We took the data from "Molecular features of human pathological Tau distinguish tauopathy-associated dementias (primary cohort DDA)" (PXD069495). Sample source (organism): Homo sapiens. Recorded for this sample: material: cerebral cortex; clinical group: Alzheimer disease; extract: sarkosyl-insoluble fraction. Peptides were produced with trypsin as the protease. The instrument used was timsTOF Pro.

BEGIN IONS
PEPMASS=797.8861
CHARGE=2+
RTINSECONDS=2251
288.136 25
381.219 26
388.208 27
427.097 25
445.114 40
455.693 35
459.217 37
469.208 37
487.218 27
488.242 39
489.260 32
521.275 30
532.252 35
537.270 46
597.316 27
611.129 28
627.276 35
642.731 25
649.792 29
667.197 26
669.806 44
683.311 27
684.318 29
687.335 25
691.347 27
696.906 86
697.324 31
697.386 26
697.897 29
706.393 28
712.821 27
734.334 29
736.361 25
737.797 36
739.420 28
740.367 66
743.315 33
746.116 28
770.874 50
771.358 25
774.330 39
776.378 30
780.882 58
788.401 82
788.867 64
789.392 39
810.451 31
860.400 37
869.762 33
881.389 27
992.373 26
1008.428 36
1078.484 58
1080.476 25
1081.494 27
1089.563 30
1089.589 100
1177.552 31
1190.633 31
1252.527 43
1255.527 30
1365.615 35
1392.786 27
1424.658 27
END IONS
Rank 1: KTLC[Propionamide]SMEEAINER, probability 85%
Modifications: propionamide on C4 | Elemental formula: C64H111N19O24S2 | Precursor mass error: +5.4 ppm | Share of listed intensity explained: 10% | Cleavages seen: 4 of 12 | Protein: Resistin (RETN, Q9HD89) | Residues: 19-31 | Specificity: one end was not made by the enzyme
Peak annotations: {"y8-H2O²⁺": 487.218, "y11²⁺": 683.311, "y9": 1078.484, "b10": 1177.552, "y10": 1252.527, "y11": 1365.615}